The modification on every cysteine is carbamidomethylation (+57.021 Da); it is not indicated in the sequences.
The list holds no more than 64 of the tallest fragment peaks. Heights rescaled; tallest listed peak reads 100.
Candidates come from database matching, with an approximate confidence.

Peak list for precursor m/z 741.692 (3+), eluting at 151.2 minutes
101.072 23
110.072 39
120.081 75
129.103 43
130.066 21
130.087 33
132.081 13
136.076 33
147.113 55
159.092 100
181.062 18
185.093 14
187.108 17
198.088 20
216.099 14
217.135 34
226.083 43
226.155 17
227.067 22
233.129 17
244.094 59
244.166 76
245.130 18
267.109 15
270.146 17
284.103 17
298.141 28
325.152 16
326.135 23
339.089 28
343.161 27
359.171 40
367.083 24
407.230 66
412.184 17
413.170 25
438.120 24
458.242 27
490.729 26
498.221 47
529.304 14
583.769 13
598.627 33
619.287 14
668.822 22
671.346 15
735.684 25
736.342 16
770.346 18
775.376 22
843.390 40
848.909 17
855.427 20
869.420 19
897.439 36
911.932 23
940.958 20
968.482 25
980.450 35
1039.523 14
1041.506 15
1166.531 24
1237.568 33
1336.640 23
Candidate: QDVSPFNVVAWHGN(deam)YTPYK, 0.95
Mods: deamidation on N14 | Source protein: Homogentisate 1,2-dioxygenase (HGD, Q93099) | Protein positions: 258-276 | Taxon: Homo sapiens
Peak assignments:
101.072	a1
110.072	Imm-H
120.081	Imm-F
129.103	y1-H2O
130.087	y1-NH3
136.076	Imm-Y
147.113	y1
159.092	Imm-W
185.093	internal-SP
187.108	internal-VS
216.099	a2
217.135	internal-PF-CO
226.083	b2-H2O
227.067	b2-NH3
244.094	b2
245.130	internal-PF
325.152	b3-H2O
326.135	b3-NH3
343.161	b3
359.171	internal-PFN
407.230	y3
412.184	b4-H2O
413.170	b4-NH3
458.242	internal-PFNV
490.729	y8++
583.769	y9++
619.287	y10++
668.822	y11++
671.346	y5
735.684	prec-H2O+++
770.346	b7-H2O
775.376	y13++
843.390	y7
848.909	y14++
869.420	b8-H2O
897.439	y15++
940.958	y16++
968.482	b9-H2O
980.450	y8
1039.523	b10-H2O
1166.531	y9
1237.568	y10
1336.640	y11

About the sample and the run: Source organism: Homo sapiens. The sample: method: Q Exactive, LC-MS/MS. Digestion was done with trypsin. Tandem mass spectra were obtained by HCD.